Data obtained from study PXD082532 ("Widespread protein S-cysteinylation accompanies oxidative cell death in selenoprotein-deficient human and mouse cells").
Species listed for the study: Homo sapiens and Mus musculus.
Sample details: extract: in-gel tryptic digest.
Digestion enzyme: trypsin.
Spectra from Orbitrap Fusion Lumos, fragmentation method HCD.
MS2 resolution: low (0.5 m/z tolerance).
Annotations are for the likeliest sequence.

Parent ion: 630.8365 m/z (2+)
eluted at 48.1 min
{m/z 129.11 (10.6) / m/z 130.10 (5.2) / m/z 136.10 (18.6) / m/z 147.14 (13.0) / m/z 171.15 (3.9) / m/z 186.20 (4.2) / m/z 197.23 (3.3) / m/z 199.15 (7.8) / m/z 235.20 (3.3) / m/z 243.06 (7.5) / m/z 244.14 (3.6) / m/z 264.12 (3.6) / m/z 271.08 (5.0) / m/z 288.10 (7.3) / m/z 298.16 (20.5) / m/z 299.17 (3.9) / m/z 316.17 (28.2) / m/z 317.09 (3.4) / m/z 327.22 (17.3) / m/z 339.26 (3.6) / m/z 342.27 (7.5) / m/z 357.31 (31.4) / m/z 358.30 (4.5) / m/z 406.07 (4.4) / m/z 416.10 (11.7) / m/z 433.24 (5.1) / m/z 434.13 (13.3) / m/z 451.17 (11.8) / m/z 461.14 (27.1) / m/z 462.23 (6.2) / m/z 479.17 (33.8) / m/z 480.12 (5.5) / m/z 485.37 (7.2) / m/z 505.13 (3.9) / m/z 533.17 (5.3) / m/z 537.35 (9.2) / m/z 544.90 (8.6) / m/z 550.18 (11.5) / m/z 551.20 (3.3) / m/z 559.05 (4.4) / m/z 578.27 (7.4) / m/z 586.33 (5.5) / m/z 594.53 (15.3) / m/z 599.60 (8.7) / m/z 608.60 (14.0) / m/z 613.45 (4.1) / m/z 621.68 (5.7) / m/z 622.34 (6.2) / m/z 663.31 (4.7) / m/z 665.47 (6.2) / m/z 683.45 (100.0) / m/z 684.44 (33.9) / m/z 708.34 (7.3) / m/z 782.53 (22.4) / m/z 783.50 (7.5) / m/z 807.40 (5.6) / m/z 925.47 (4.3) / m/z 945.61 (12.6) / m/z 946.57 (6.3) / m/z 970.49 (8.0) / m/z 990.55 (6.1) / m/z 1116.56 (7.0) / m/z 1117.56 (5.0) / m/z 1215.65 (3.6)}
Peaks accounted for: y1-H2O at 129.11 | immonium Y at 136.10 | y1 at 147.14 | a2 at 288.10 | b2-H2O at 298.16 | b2 at 316.17 | y3-H2O at 339.26 | y6²⁺ at 342.27 | y3 at 357.31 | y3+i at 358.30 | a3 at 451.17 | b3-H2O at 461.14 | b3-H2O+i at 462.23 | b3 at 479.17 | b3+i at 480.12 | y4 at 485.37 | a4 at 550.18 | b4 at 578.27 | y5 at 586.33 | y6-H2O at 665.47 | y6 at 683.45 | y6+i at 684.44 | y7 at 782.53 | y7+i at 783.50 | y8 at 945.61 | y8+i at 946.57
Hits:
  C[Nethylmaleimide]SYVPTKPIK - almost certain
Mods: N-ethylmaleimide on C1
Theoretical neutral mass: 1259.6584 Da
Precursor error: +0.0 ppm
Matched intensity: 65%
Bonds covered: 7 of 9
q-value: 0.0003
Precursor neutral mass: 1259.658 Da